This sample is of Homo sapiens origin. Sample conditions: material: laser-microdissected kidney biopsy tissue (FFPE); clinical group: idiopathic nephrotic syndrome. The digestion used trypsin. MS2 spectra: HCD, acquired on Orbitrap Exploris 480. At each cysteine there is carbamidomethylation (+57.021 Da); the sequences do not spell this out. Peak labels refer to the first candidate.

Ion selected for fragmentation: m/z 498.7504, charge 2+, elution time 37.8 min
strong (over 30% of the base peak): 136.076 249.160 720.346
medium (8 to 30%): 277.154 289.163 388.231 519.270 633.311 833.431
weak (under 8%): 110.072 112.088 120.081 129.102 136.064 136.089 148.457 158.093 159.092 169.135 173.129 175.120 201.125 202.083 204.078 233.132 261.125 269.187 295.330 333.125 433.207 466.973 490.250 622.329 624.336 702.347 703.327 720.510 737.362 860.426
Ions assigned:
ion	m/z
y(1)	175.120
y(3)	289.163
y(4)	388.231
y(5)	519.270
y(6)	633.311
y(7)	720.346
y(8)	833.431
b(2)	277.154
y(1)-NH3	158.093
a(2)	249.160
int. LS-CO	173.129
int. LS	201.125
int. SN	202.083
int. SNM	333.125
immonium R-NH3	112.088
immonium Y	136.076
What it could be:
1. YLSNMVGGR | 99%
PTMs: none; Precursor error: +0.4 ppm; Explained intensity: 81%; Cleavages seen: 7 of 8; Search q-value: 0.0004; Taxon: Homo sapiens; Precursor neutral mass: 995.486 Da